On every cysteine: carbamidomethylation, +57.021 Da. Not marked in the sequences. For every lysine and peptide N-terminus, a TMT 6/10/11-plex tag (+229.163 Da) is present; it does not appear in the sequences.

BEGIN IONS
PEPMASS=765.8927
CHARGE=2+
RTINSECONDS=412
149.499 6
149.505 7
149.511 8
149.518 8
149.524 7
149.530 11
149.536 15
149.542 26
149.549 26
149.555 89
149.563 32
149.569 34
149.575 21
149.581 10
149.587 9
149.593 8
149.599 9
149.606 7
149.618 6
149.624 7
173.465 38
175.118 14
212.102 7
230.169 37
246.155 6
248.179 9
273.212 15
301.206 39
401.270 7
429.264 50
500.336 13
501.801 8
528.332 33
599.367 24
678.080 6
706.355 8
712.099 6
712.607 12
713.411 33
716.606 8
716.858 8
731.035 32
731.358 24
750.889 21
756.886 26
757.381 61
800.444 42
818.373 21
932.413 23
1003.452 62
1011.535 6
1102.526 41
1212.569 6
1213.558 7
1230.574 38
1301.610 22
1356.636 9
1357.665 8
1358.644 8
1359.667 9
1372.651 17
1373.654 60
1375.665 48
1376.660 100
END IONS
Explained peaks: y(1) = 175.118 | whole tag = 230.169 | a(1) = 273.212 | b(1) = 301.206 | a(2) = 401.270 | b(2) = 429.264 | a(3) = 500.336 | b(3) = 528.332 | b(4) = 599.367 | b(5) = 713.411 | p-H2O 2+ = 756.886 | p-NH3 2+ = 757.381 | b(6) = 800.444 | y(9) = 818.373 | y(10) = 932.413 | y(11) = 1003.452 | b(8) = 1011.535 | y(12) = 1102.526 | y(13)-H2O = 1212.569 | y(13)-NH3 = 1213.558 | y(13) = 1230.574
What it could be: {"AQVANSPNSSGGGR": "confident, 99%"}
PTMs: only the fixed ones
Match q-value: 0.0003
From protein: Swiss Army Knife RNA repair protein HAD domain-containing protein (CTHT_0048850, G0SB46)
Position in protein: 548-561
Species: Chaetomium thermophilum
Precursor neutral mass: 1529.771 Da
Residues whose order the peaks leave open: P7-N8, S9-G13

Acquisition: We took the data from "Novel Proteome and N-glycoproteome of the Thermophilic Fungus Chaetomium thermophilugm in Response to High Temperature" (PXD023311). In terms of species, the sample is from Thermochaetoides thermophila. Sample conditions: strain: CGMCC 3.17990; material: mycelium; medium: CCM medium; time: 3 days growth; temperature: 30, 50 and 55 °C mixed in one TMT set; fraction: 7. Proteolysis: trypsin. Instrument used: Q Exactive Plus. Fragmentation used: HCD.